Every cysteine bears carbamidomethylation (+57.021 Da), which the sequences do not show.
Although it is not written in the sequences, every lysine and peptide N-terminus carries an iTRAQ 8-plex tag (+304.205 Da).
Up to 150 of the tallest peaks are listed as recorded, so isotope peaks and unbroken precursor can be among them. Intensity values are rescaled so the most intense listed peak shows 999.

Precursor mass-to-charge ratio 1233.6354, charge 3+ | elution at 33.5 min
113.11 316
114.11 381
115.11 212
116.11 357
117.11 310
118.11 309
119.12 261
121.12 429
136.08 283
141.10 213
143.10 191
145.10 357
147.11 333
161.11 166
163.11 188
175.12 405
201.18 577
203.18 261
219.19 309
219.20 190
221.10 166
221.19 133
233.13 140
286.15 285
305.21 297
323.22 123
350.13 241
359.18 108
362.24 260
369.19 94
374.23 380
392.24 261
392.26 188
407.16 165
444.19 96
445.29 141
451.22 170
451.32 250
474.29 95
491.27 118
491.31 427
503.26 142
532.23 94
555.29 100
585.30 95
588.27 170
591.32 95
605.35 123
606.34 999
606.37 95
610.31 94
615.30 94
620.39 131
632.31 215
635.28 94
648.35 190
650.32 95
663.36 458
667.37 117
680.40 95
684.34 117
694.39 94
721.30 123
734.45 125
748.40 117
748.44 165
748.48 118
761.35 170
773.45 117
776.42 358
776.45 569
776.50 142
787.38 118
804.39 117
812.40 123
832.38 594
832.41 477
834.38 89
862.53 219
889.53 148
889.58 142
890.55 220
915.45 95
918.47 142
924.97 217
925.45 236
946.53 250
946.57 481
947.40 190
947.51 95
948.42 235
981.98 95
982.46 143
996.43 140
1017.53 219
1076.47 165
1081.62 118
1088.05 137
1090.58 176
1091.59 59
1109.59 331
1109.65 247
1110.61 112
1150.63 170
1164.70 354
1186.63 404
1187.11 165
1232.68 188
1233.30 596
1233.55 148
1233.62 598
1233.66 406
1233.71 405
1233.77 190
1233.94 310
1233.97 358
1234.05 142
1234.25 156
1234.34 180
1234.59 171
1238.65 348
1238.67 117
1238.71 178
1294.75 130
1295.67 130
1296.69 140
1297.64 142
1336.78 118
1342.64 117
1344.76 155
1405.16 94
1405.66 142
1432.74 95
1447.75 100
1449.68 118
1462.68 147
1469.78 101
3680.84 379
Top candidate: SVN(deam)GLLGYEGVEVINPEGGKEDAEEEAQR at M+1
Posterior probability: 85%
Close rivals: -
Modified residues: deamidation on N3
Monoisotopic mass: 3696.8580 Da
Intensity explained: 32%
Labelled peaks:
b3: 606.34
y7: 832.38
b5: 776.45
b4: 663.36
reporter ion: 121.12
b2: 491.31
y1: 175.12
reporter ion: 114.11
reporter ion: 116.11
b9: 1238.65
b8: 1109.59
reporter ion: 113.11
reporter ion: 117.11
reporter ion: 118.11
intact tag: 305.21
y2-17: 286.15
reporter ion: 119.12
b1: 392.24
GYE internal: 350.13
y14^2: 924.97
reporter ion: 115.11
y8: 947.40
y6: 761.35
b6: 889.53
y23^2 13C: 1405.66
y4: 503.26
y17^2: 1088.05
b10: 1295.67
a8: 1081.62
y15^2: 981.98
y23^2: 1405.16

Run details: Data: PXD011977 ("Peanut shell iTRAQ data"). The specimen is from Arachis hypogaea. Sample details: run type: fraction series; material: shell; extract: high-pH reversed-phase peptide fraction; itraq channels: mixed treatment conditions. The protein sample was treated with trypsin for digestion. Acquisition was done on TripleTOF 5600.